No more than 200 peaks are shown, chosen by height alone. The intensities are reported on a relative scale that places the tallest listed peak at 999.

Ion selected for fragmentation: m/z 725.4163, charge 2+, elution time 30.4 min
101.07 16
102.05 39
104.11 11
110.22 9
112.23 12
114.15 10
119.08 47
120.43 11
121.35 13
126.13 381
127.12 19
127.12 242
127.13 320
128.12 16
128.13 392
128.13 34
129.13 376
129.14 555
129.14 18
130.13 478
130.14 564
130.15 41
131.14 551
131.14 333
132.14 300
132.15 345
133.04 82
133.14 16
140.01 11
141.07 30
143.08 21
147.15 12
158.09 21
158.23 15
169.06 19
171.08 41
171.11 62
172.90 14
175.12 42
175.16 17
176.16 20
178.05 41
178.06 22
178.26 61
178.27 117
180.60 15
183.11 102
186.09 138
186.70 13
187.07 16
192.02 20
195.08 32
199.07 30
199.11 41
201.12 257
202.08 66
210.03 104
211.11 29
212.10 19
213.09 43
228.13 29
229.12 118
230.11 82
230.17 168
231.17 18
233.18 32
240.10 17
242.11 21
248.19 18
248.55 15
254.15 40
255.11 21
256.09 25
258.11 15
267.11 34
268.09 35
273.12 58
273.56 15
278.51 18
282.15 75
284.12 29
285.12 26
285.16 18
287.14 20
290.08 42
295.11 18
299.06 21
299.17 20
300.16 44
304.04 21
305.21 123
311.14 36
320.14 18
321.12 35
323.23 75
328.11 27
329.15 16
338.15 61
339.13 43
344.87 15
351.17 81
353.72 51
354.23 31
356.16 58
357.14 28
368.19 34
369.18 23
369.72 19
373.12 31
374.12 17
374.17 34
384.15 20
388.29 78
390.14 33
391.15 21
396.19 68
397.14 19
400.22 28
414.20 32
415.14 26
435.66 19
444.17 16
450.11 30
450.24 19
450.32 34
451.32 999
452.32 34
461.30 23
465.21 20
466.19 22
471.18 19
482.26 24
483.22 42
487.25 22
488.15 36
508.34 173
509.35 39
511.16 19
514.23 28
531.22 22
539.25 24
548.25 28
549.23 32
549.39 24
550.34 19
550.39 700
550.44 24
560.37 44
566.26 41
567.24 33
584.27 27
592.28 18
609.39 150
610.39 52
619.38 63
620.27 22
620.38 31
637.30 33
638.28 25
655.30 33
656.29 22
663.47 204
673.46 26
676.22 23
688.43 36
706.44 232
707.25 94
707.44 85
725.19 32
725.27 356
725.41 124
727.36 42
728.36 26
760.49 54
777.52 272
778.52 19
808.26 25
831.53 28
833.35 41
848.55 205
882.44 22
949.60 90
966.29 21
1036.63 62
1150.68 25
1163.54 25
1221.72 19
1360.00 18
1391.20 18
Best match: EVANSTANLVK(tmtpro) 99%
PTMs: a TMTpro tag on K11
Calculated mass: 1448.8159 Da
Explained intensity: 64%
Backbone bonds with an ion: 9 of 10
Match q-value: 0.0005
Fragment annotation:
- a1+, 102.05
- reporter, 126.13
- reporter, 127.12
- reporter, 127.12
- reporter, 127.13
- reporter, 128.12
- reporter, 128.13
- reporter, 128.13
- reporter, 129.13
- reporter, 129.14
- reporter, 129.14
- reporter, 130.13
- reporter, 130.14
- reporter, 130.15
- reporter, 131.14
- reporter, 131.14
- reporter, 132.14
- reporter, 132.15
- reporter, 133.14
- int(AN-CO), 158.09
- int(VA), 171.11
- int(AN), 186.09
- a2+, 201.12
- int(NS), 202.08
- b2-H2O+, 211.11
- int(NL), 228.13
- b2+, 229.12
- int(ANS-H2O), 255.11
- int(ANS), 273.12
- b3-H2O+, 282.15
- int(VAN), 285.16
- int(TAN), 287.14
- int(ANL), 299.17
- b3+, 300.16
- cleaved tag, 305.21
- int(ANST), 374.17
- b4-H2O+, 396.19
- int(TANL), 400.22
- b4+, 414.20
- y1+, 451.32
- y1+ 13C, 452.32
- b5-H2O+, 483.22
- y2+, 550.39
- b6-H2O+, 584.27
- b7-H2O+, 655.30
- b7-NH3+, 656.29
- y3+, 663.47
- y4-NH3+, 760.49
- y4+, 777.52
- y4+ 13C, 778.52
- y5-NH3+, 831.53
- y5+, 848.55
- y6+, 949.60
- y7+, 1036.63
- y8+, 1150.68
- y9+, 1221.72

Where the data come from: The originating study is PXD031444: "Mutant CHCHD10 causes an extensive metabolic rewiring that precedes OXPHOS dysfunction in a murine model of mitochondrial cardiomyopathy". Organism(s): Mus musculus. Sample details: material: heart. Enzyme used for proteolysis: trypsin. Acquisition: HCD on Orbitrap Fusion Lumos.